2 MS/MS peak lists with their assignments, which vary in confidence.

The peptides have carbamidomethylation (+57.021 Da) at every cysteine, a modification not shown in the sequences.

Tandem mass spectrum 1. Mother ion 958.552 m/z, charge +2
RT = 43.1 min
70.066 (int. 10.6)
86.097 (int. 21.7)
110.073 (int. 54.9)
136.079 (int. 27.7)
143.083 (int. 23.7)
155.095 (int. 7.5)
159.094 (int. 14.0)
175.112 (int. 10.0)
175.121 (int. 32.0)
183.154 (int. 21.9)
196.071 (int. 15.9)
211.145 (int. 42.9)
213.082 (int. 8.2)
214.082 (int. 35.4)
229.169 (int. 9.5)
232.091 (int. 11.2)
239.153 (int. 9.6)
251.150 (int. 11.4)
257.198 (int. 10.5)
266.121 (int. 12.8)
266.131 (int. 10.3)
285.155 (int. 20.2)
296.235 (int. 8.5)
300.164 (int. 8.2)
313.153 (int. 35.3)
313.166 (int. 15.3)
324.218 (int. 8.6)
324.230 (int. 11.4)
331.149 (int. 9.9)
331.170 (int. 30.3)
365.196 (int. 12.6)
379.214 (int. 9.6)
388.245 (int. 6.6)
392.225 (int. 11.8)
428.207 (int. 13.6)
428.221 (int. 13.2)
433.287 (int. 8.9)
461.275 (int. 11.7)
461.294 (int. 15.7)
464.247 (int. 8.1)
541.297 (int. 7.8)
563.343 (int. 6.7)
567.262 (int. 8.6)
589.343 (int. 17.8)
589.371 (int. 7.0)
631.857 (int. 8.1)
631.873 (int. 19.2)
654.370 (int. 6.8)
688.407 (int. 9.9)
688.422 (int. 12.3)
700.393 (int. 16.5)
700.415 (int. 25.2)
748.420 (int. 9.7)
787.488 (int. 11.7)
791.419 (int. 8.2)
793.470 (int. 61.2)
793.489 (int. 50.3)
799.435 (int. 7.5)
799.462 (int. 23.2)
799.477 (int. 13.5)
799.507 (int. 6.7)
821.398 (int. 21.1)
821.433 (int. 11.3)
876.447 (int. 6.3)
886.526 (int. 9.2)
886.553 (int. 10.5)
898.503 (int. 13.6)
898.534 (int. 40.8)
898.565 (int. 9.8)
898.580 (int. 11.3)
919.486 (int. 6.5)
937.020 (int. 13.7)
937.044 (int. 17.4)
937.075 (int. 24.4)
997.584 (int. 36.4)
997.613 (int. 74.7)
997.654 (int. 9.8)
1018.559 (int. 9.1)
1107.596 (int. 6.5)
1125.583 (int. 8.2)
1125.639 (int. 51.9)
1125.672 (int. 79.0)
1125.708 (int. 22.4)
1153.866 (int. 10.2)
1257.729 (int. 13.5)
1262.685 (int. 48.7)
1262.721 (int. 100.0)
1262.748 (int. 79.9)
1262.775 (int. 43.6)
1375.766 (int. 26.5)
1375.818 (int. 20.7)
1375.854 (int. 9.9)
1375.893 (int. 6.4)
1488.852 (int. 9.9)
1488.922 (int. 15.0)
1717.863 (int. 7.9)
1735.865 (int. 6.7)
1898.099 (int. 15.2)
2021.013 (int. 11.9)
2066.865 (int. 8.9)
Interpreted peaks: 175.121: y1 | 700.415: y7 | 799.477: y8 | 898.534: y9 | 997.613: y10 | 1125.672: y11 | 563.343: y11^2 | 1262.721: y12 | 631.873: y12^2 | 1375.818: y13 | 688.407: y13^2 | 1488.922: y14 | 793.489: y15^2 | 886.526: y17^2 | 232.091: b2 | 428.207: b4 | 541.297: b5 | 654.370: b6 | 919.486: b8 | 1018.559: b9 | 300.164: y3-NH3 | 214.082: b2-H2O | 313.153: b3-H2O | 324.230: int PLI | 589.343: int PLIHQ | 70.066: immonium P | 86.097: immonium L/I | 110.073: immonium H
Peptide: [+43.0058]-TSVPLIHQVVVAQLAAAR 80%

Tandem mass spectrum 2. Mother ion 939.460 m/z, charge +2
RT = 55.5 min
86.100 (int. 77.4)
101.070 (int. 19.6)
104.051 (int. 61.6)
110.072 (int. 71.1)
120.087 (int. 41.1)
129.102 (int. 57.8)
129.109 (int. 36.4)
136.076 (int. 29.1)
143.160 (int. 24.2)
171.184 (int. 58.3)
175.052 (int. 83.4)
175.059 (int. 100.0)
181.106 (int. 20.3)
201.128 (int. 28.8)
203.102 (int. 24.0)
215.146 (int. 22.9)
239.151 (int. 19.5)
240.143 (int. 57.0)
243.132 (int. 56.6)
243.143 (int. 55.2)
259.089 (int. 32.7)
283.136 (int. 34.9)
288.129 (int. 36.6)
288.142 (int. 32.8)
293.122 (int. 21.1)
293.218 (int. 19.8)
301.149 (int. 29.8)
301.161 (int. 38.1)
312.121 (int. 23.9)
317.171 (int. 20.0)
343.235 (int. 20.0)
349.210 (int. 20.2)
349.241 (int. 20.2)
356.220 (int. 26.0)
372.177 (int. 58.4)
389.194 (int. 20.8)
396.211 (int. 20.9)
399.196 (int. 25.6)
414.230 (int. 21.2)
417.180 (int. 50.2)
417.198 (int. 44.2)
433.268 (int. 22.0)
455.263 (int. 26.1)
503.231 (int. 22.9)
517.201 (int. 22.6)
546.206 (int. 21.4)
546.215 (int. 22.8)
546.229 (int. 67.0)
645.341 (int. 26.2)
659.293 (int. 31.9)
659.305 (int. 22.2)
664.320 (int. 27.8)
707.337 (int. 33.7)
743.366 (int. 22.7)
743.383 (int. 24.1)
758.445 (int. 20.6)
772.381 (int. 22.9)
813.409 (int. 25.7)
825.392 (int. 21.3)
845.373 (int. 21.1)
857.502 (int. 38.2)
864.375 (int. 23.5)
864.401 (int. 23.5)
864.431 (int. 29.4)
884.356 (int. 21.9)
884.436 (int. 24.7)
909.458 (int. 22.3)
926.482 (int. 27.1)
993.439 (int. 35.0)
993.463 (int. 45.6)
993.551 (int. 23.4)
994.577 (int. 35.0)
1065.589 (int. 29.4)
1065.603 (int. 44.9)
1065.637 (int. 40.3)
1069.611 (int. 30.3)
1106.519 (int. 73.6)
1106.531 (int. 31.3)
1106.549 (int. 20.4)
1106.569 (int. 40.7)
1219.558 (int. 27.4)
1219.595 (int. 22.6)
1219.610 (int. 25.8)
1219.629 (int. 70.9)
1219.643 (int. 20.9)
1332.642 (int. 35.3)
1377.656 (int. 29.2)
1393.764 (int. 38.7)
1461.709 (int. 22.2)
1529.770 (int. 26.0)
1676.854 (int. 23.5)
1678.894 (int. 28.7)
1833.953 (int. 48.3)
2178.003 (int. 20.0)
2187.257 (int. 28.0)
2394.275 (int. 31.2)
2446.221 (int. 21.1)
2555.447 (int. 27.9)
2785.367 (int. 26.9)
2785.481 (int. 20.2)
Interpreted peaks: 864.401: y7 | 993.463: y8 | 1106.531: y9 | 1219.629: y10 | 175.052: b1 | 288.142: b2 | 417.180: b3 | 546.229: b4 | 659.305: b5 | 772.381: b6 | 129.102: y1-H2O | 104.051: immonium M
Peptide: [+43.0058]-MIEEILLEAEEKMEK 75%

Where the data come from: Species of origin: Streptomyces globisporus. The sample: material: mycelium; setting: rhizosphere isolate of wild medicinal plants; medium: ISP-4 broth; time: 3 days growth; extract: intracellular proteins, tryptic digest. Digestion was done with trypsin. Data acquired on TripleTOF 5600.